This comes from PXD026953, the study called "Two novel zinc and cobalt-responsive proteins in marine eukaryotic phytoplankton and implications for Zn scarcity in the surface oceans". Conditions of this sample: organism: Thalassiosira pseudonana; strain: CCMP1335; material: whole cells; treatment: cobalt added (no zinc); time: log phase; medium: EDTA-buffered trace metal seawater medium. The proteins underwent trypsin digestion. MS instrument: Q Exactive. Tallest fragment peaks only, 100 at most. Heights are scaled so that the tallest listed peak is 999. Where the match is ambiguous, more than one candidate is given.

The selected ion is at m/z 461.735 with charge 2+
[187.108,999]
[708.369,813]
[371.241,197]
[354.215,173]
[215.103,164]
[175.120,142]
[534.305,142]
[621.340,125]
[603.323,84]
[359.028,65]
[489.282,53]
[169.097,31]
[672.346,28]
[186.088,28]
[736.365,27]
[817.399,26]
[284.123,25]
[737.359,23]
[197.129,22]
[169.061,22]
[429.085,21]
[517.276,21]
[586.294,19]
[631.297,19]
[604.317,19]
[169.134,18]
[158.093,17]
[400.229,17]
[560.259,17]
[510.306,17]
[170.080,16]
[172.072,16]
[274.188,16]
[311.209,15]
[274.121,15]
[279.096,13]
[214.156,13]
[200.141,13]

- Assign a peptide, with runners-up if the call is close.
  DVSSYPVR - 99%

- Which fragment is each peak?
  158.093 -> y1-17 | 169.134 -> PV-28 internal | 175.120 -> y1 | 187.108 -> a2 | 197.129 -> PV internal | 215.103 -> b2 | 274.188 -> y2 | 284.123 -> b3-18 | 354.215 -> y3-17 | 371.241 -> y3 | 517.276 -> y4-17 | 534.305 -> y4 | 603.323 -> y5-18 | 621.340 -> y5 | 708.369 -> y6

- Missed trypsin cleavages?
  None were missed.

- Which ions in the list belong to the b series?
  b2.